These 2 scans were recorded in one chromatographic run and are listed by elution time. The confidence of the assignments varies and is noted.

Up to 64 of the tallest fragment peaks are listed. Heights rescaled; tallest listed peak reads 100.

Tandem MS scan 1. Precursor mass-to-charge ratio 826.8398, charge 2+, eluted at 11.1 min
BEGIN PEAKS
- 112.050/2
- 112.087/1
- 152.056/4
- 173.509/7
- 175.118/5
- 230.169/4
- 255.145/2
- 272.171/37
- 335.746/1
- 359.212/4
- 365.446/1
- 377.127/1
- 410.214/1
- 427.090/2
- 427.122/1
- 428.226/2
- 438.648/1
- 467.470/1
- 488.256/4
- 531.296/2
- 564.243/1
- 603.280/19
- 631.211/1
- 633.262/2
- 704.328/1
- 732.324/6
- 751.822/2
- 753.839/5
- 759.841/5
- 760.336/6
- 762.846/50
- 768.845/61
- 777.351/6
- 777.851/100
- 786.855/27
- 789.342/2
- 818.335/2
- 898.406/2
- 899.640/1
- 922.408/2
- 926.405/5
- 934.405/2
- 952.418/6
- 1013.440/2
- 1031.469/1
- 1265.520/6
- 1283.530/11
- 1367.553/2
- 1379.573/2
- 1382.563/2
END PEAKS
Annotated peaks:
175.12 y1 +R
272.17 y2 +P
359.21 b1 +(+229.16)-E
488.26 b2 +E
603.28 b3 +D
732.32 b4 +E
789.34 b5 +G
926.41 b6 +H
1013.44 b7 +S
564.24 b8++ +N
255.15 y2-NH3
428.23 y4-H3PO4
952.42 y9-H3PO4
1283.53 b10-H3PO4
704.33 a4
898.41 a6
777.85 prec-H3PO4++
112.09 R-NH3 immonium
230.17 intact tag
ID: (+229.16)-EEDEGHSNSS(+79.97)PR
Probability correct: 95%
Could also be: none close
Modified residues: a TMT 6/10/11-plex tag on the N-terminus and phosphorylation on S10
From protein: Heterogeneous nuclear ribonucleoprotein D0 (HNRNPD, Q14103)
Termini: one end was not made by the enzyme

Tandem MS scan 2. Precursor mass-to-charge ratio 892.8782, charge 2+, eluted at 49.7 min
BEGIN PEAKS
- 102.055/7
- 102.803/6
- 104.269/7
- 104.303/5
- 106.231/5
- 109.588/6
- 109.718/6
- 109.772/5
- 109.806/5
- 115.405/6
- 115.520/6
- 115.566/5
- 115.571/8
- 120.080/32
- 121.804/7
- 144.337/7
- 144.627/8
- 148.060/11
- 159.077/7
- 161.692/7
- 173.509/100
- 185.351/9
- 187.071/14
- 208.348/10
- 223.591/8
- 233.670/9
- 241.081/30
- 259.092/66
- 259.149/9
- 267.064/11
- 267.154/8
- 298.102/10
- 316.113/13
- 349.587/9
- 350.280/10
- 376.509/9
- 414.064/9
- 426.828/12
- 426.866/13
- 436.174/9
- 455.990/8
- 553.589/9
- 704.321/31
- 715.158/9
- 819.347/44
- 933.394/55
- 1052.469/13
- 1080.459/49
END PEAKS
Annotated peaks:
148.06 y1 +E
704.32 b4
819.35 b5 +D
933.39 b6 +N
1080.46 b7 +F
259.09 y2-H2O
1052.47 a7
298.10 EGE-H2O internal
316.11 EGE internal
102.06 E immonium
120.08 F immonium
ID: (+229.16)-DNMNDNFLEGEEE
Probability correct: 70%
Could also be: none close

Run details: Species: Homo sapiens. Recorded for this sample: material: pituitary tumour tissue; clinical group: non-functioning pituitary tumour; extract: TiO2 phosphopeptide enrichment; tmt channels: non-invasive/non-recurrent (126), invasive (127, 129), recurrent (130); fraction: bRPLC fraction 1. Proteins were cut into peptides with trypsin. Tandem mass spectra were obtained on LTQ Orbitrap by means of HCD fragmentation.